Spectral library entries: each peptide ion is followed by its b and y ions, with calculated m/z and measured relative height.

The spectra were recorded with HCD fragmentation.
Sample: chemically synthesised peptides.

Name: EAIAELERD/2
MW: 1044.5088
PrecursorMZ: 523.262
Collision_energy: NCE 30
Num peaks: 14
134.045 230 y1
201.087 490 b2
290.146 90 y2
314.171 150 b3
366.680 20 y6^2
385.208 20 b4
419.188 180 y3
423.222 50 y7^2
514.251 20 b5
532.273 470 y4
661.315 569 y5
732.352 999 y6
845.436 230 y7
916.473 20 y8

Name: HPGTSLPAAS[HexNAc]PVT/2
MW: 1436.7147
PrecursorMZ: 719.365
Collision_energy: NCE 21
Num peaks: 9
235.119 60 b2
316.187 999 y3
593.304 280 b6
606.298 30 y4
659.836 70 b12^2
761.394 70 b8
832.431 360 b9
845.425 70 y7
1122.543 240 b10

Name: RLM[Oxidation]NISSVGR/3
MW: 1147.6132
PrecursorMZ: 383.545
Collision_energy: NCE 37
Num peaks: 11
175.119 659 y1
209.118 300 b3^2
232.140 260 y2
270.192 430 b2
331.209 190 y3
417.228 470 b3
418.241 609 y4
505.273 999 y5
531.271 699 b4
618.357 40 y6
644.355 30 b5

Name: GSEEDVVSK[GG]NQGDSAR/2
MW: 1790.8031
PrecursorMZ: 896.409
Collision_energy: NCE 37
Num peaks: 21
145.061 40 b2
175.119 130 y1
246.156 40 y2
274.103 50 b3
333.188 390 y3
403.146 60 b4
448.215 40 y4
505.237 150 y5
518.173 120 b5
538.758 20 y9^2
617.241 110 b6
633.295 130 y6
716.310 20 b7
730.318 80 b13^2
747.338 300 y7
989.476 200 y8
1076.508 999 y9
1175.576 609 y10
1274.645 140 y11
1389.672 120 y12
1518.714 30 y13

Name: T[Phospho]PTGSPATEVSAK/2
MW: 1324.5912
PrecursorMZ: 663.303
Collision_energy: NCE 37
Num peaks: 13
147.113 370 y1
218.150 190 y2
279.074 60 b2
305.182 410 y3
401.719 160 y8^2
404.250 260 y4
533.293 120 y5
634.341 200 y6
705.378 150 y7
802.430 999 y8
889.463 210 y9
946.484 290 y10
1047.532 100 y11

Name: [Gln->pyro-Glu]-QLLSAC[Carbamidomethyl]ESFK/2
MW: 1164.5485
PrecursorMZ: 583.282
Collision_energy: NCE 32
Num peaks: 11
147.113 480 y1
225.123 70 b2
294.181 150 y2
338.207 150 b3
381.213 200 y3
425.239 150 b4
510.256 100 y4
670.286 450 y5
741.324 539 y6
828.356 999 y7
941.440 60 y8

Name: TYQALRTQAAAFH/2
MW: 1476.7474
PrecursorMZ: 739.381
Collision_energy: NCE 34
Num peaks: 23
156.077 999 y1
265.118 40 b2
303.145 210 y2
374.182 60 y3
393.177 40 b3
445.219 30 y4
464.214 30 b4
481.756 20 b8^2
516.257 20 y5
517.275 50 b9^2
552.793 20 b10^2
607.325 30 y11^2
733.399 30 b6
745.363 10 y7
901.464 10 y8
962.505 20 b8
1014.548 20 y9
1033.542 30 b9
1085.585 30 y10
1104.580 80 b10
1175.617 220 b11
1213.644 40 y11
1322.685 210 b12

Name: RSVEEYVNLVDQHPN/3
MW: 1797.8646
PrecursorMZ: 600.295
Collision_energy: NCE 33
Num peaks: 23
133.061 70 y1
230.114 170 y2
248.119 20 y4^2
301.151 20 b5^2
343.209 40 b3
355.167 20 y6^2
367.172 130 y3
382.682 50 b6^2
411.709 10 y7^2
432.217 50 b7^2
472.251 90 b4
489.238 30 b8^2
495.231 130 y4
545.780 100 b9^2
601.294 719 b5
610.258 509 y5
709.326 460 y6
764.357 999 b6
822.410 120 y7
863.426 330 b7
936.453 210 y8
977.469 509 b8
1090.553 100 b9